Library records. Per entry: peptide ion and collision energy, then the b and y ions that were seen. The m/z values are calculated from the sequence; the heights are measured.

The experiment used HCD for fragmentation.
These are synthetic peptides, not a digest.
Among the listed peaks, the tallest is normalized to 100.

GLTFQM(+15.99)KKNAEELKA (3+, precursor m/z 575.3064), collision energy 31
171.113 : 58 = b2+
218.150 : 100 = y2+
272.160 : 36 = b3+
331.234 : 53 = y3+
697.343 : 90 = b12++
726.879 : 47 = y12++
753.885 : 48 = b13++
777.403 : 92 = y13++

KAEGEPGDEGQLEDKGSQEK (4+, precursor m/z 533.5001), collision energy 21
147.113 : 1 = y1+
200.139 : 2 = b2+
258.127 : 2 = b5++
306.653 : 5 = b6++
329.182 : 6 = b3+
335.164 : 6 = b7++
386.203 : 3 = b4+
387.863 : 1 = y10+++
392.677 : 8 = b8++
396.198 : 2 = y7++
406.870 : 1 = y11+++
449.884 : 3 = y12+++
457.199 : 5 = b9++
460.720 : 4 = y8++
485.709 : 1 = b10++
488.227 : 8 = y13+++
515.246 : 65 = b5+
517.262 : 12 = y9++
539.585 : 100 = y15+++
581.291 : 5 = y10++
609.802 : 46 = y11++
669.320 : 7 = b7+
674.323 : 30 = y12++
731.836 : 22 = y13++
760.347 : 15 = y14++
784.347 : 7 = b8+
808.874 : 9 = y15++
913.390 : 1 = b9+

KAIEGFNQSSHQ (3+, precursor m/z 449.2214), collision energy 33
147.076 : 79 = y1+
186.087 : 1 = y3++
200.139 : 13 = b2+
221.637 : 3 = b4++
229.603 : 3 = y4++
284.135 : 65 = y2+
313.223 : 40 = b3+
350.654 : 2 = y6++
371.167 : 60 = y3+
380.703 : 4 = b7++
442.266 : 25 = b4+
444.732 : 2 = b8++
458.199 : 83 = y4+
488.248 : 3 = b9++
499.287 : 100 = b5+
586.258 : 13 = y5+
646.356 : 46 = b6+
700.301 : 17 = y6+
760.399 : 14 = b7+

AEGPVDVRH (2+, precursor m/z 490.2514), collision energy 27
156.077 : 18 = y1+
201.087 : 19 = b2+
258.108 : 5 = b3+
312.178 : 5 = y2+
313.174 : 1 = y5++
361.701 : 28 = y6++
390.212 : 100 = y7++
411.246 : 16 = y3+
412.717 : 1 = b8++
454.230 : 2 = b5+
454.733 : 9 = y8++
526.273 : 24 = y4+
569.257 : 1 = b6+
625.342 : 12 = y5+
722.394 : 12 = y6+
779.416 : 48 = y7+
824.426 : 6 = b8+
908.458 : 1 = y8+

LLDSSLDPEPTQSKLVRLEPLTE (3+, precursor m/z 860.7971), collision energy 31
148.060 : 5 = y1+
227.175 : 25 = b2+
249.108 : 14 = y2+
342.202 : 17 = b3+
429.234 : 4 = b4+
429.240 : 4 = y7++
459.245 : 22 = y4+
516.266 : 4 = b5+
588.288 : 1 = y5+
629.350 : 1 = b6+
642.880 : 1 = y11++
706.909 : 1 = y12++
744.377 : 5 = b7+
757.433 : 1 = y13++
805.959 : 40 = y14++
857.473 : 7 = y7+
862.459 : 1 = b16++
870.481 : 3 = y15++
919.007 : 100 = y16++
940.510 : 1 = b17++
956.541 : 6 = y8+
970.473 : 1 = b9+
976.520 : 18 = y17++
997.052 : 1 = b18++
1033.062 : 8 = y18++
1061.573 : 1 = b19++
1069.625 : 8 = y9+
1076.578 : 7 = y19++
1120.094 : 9 = y20++
1166.642 : 1 = b21++
1177.608 : 20 = y21++
1197.720 : 4 = y10+
1234.150 : 2 = y22++
1284.752 : 6 = y11+
1412.811 : 2 = y12+
1513.858 : 1 = y13+
1610.911 : 11 = y14+
1739.954 : 1 = y15+
1837.007 : 3 = y16+
1952.033 : 1 = y17+

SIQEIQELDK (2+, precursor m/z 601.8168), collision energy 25
147.113 : 7 = y1+
201.123 : 51 = b2+
262.140 : 18 = y2+
316.666 : 1 = y5++
329.182 : 26 = b3+
373.208 : 7 = y6++
375.224 : 11 = y3+
458.225 : 23 = b4+
501.759 : 89 = y8++
504.266 : 24 = y4+
558.301 : 6 = y9++
571.309 : 7 = b5+
632.325 : 40 = y5+
699.367 : 1 = b6+
745.409 : 37 = y6+
828.410 : 3 = b7+
874.452 : 70 = y7+
941.494 : 1 = b8+
1002.510 : 100 = y8+
1056.521 : 1 = b9+

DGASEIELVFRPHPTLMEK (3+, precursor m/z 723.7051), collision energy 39
147.113 : 90 = y1+
173.056 : 100 = b2+
244.093 : 43 = b3+
276.155 : 21 = y2+
331.125 : 6 = b4+
407.196 : 24 = y3+
520.280 : 8 = y4+
621.328 : 9 = y5+
628.334 : 6 = y10++
677.869 : 9 = y11++
718.380 : 37 = y6+
734.411 : 8 = y12++
798.932 : 11 = y13++
855.474 : 9 = y14++
952.492 : 8 = y8+
1255.662 : 11 = y10+
1354.730 : 7 = y11+

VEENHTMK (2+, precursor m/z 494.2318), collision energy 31
147.113 : 49 = y1+
229.118 : 91 = b2+
444.698 : 18 = y7++
759.345 : 100 = y6+
888.388 : 85 = y7+

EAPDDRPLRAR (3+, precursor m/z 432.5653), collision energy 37
175.119 : 66 = y1+
246.156 : 18 = y2+
306.701 : 100 = y5++
384.751 : 61 = y6++
442.265 : 57 = y7++
499.778 : 18 = y8++
548.305 : 53 = y9++
583.823 : 18 = y10++
612.394 : 25 = y5+

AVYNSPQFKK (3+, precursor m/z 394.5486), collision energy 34
147.113 : 50 = y1+
171.113 : 48 = b2+
275.208 : 22 = y2+
324.197 : 15 = y5++
367.713 : 16 = y6++
422.276 : 38 = y3+
424.735 : 12 = y7++
506.267 : 29 = y8++
550.335 : 11 = y4+
647.388 : 100 = y5+
734.420 : 82 = y6+
848.462 : 56 = y7+

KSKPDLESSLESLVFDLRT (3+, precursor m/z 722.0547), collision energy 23
120.066 : 6 = y1+
276.167 : 5 = y2+
344.229 : 3 = b3+
375.711 : 4 = y6++
389.251 : 17 = y3+
486.753 : 3 = b9++
504.278 : 18 = y4+
543.295 : 14 = b10++
607.817 : 35 = b11++
651.333 : 100 = b12++
651.346 : 100 = y5+
707.875 : 58 = b13++
750.414 : 60 = y6+
757.409 : 76 = b14++
830.943 : 15 = b15++
863.499 : 17 = y7+
885.468 : 4 = b8+
888.457 : 9 = b16++
944.999 : 5 = b17++
950.531 : 21 = y8+
972.500 : 8 = b9+
1023.049 : 6 = b18++
1079.573 : 14 = y9+
1085.584 : 4 = b10+